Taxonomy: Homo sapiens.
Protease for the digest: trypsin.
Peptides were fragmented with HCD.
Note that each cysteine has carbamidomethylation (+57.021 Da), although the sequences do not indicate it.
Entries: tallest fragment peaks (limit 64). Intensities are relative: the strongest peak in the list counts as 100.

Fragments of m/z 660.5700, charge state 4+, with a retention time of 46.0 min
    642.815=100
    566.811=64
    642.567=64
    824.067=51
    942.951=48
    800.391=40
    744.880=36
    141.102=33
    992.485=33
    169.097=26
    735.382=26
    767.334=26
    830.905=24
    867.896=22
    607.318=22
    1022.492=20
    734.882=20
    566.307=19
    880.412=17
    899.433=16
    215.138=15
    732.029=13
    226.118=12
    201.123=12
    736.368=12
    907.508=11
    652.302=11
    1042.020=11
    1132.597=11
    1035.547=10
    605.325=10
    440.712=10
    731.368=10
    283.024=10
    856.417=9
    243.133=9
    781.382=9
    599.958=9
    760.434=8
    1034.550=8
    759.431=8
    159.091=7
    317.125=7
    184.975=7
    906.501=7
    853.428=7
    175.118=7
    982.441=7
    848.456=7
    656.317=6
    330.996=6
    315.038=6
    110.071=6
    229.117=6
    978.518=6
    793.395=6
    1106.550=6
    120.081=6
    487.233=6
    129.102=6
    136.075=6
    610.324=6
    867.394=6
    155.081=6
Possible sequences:
#1 APAGMQ(deam)VVSHGDERPAWLMSETLR - 90%
#2 APAGMQVVSHGDERPAWLMSETLR isolated at M+1 - 10%
The 1 Da shift has two readings: isotope or deamidation.
PTMs: deamidation on Q6; Calculated monoisotopic mass: 2638.2632 Da; Explained intensity: 38%; Bonds covered: 12 of 23; Source protein: Chondroitin sulfate glucuronyltransferase (CHPF2, Q9P2E5); Neutral mass: 2638.251 Da; Order not shown by the fragments: A3-Q6, G11-D12, E13-P15, A16-L18, S20-L23
Fragment ions (top candidate): 175.118 (y1); 605.325 (y5); 736.368 (y6); 1106.550 (y9); 744.880 (y12^2); 830.905 (y14^2); 899.433 (y15^2); 599.958 (y15^3); 942.951 (y16^2); 992.485 (y17^2); 1042.020 (y18^2); 642.815 (y23^4); 169.097 (b2); 793.395 (y13-H2O^2); 141.102 (a2); 226.118 (internal PAG); 110.071 (imm(H)); 159.091 (imm(W))